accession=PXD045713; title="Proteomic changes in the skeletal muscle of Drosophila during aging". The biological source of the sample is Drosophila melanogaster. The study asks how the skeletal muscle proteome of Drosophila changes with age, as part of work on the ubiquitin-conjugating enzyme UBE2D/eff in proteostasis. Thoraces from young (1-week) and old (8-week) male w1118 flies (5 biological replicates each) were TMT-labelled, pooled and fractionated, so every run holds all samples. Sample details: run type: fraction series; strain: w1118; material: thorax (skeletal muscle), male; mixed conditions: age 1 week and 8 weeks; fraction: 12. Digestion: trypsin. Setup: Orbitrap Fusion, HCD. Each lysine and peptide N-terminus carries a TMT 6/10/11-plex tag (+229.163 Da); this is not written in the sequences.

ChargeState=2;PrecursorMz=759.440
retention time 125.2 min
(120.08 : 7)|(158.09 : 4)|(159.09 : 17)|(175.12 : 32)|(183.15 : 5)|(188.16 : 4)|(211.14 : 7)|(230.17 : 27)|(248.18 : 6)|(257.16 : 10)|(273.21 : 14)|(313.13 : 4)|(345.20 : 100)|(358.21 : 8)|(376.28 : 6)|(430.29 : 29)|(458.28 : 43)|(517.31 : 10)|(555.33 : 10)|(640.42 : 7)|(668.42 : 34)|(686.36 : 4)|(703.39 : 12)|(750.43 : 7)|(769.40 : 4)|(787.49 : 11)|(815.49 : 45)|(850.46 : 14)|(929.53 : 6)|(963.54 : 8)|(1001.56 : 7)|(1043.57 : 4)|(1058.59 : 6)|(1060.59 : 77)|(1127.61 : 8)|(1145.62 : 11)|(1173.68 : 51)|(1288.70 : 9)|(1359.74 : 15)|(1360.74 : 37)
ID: DLPLFWGSVVR
Certainty: 99%
Modified residues: only the fixed ones
Explained intensity: 85%
Bonds covered: 9 of 10
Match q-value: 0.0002
Source protein: Serpin 4 (Spn42Da, Q7K8Y5)
Position in protein: 400-410
Fragment matches:
(120.08 : 7) imm. F|(158.09 : 4) y1-17|(159.09 : 17) imm. W|(175.12 : 32) y1|(183.15 : 5) internal LP-28|(188.16 : 4) ?|(211.14 : 7) internal LP|(230.17 : 27) tag ion|(248.18 : 6) ?|(257.16 : 10) y2-17|(273.21 : 14) ?|(313.13 : 4) ?|(345.20 : 100) b1|(358.21 : 8) internal PLF|(376.28 : 6) ?|(430.29 : 29) a2|(458.28 : 43) b2|(517.31 : 10) y5|(555.33 : 10) b3|(640.42 : 7) a4|(668.42 : 34) b4|(686.36 : 4) y6-17|(703.39 : 12) y6|(750.43 : 7) p-18^2|(769.40 : 4) ?|(787.49 : 11) a5|(815.49 : 45) b5|(850.46 : 14) y7|(929.53 : 6) ?|(963.54 : 8) y8|(1001.56 : 7) b6|(1043.57 : 4) y9-17|(1058.59 : 6) b7|(1060.59 : 77) y9|(1127.61 : 8) b8-18|(1145.62 : 11) b8|(1173.68 : 51) y10|(1288.70 : 9) ?|(1359.74 : 15) ?|(1360.74 : 37) ?